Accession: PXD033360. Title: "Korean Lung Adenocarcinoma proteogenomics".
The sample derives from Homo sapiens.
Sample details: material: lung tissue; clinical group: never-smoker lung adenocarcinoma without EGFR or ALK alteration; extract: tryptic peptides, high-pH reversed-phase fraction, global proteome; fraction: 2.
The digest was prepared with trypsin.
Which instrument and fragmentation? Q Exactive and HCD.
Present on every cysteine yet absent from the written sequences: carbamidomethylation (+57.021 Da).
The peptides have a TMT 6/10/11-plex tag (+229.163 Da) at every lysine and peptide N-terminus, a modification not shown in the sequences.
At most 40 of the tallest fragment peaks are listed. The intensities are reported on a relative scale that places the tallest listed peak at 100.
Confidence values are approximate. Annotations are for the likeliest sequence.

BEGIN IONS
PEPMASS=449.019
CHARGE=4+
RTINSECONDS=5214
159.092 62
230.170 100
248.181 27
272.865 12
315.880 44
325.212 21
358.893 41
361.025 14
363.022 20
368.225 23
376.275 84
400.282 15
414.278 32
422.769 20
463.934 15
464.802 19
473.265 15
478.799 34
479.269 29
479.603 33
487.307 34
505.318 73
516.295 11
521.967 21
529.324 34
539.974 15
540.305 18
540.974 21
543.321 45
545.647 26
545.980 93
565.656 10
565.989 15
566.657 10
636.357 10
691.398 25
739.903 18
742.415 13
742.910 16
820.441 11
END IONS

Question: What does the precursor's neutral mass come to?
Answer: The m/z less the proton mass (1.00728), all multiplied by 4, is 1792.047 Da.

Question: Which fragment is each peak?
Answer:
- whole tag, 230.170
- y1, 376.275
- y2, 505.318
- imm W, 159.092
- b5-NH3(2+), 543.321
- b4(2+), 487.307
- b4-NH3(2+), 478.799
- b3-NH3(2+), 414.278
- y3, 691.398
- b5(3+), 368.225
- b4(3+), 325.212
- b7(3+), 473.265
- y4, 820.441
- b6-NH3(2+), 636.357

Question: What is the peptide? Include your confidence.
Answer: TRKEEWEK (fairly confident, 95%)

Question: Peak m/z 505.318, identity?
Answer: The m/z 505.318 peak is y2, meaning the last 2 residues (EK), charge 1+.

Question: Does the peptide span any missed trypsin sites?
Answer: Yes; the enzyme missed 2, after R2 and K3.

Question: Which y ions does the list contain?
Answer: y1, y2, y3 and y4.